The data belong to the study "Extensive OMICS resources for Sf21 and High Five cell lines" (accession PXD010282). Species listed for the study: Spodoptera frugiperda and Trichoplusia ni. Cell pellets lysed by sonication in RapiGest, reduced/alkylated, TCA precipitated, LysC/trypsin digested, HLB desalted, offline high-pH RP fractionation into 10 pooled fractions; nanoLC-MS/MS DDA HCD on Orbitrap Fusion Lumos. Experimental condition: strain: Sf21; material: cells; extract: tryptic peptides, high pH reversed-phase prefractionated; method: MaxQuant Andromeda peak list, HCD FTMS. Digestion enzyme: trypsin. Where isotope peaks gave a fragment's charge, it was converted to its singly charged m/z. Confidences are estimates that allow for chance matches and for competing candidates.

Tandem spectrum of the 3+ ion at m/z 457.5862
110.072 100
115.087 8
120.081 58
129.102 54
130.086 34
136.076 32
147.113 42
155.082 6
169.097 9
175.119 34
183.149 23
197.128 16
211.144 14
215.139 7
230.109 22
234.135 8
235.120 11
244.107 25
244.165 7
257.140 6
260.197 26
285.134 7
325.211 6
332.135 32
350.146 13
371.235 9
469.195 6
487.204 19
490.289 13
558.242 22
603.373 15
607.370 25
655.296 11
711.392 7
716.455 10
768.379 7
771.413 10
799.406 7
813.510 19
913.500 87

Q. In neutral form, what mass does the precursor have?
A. It is 1369.737 Da, since (m/z − 1.00728) × 3 gives that value.

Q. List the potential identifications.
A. HPDHAPLLTELK (99%)

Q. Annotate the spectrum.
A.
mz,ion
110.072,imm(H)
129.102,y(1)-H2O+
130.086,y(1)-NH3+
147.113,y(1)+
169.097,int. AP
183.149,int. PL-CO
197.128,int. LT-H2O
211.144,int. PL
215.139,int. LT
235.120,b(2)+
244.107,b(4)++
260.197,y(2)+
332.135,b(3)-H2O+
350.146,b(3)+
469.195,b(4)-H2O+
487.204,b(4)+
490.289,y(4)+
558.242,b(5)+
603.373,y(5)+
655.296,b(6)+
716.455,y(6)+
768.379,b(7)+
813.510,y(7)+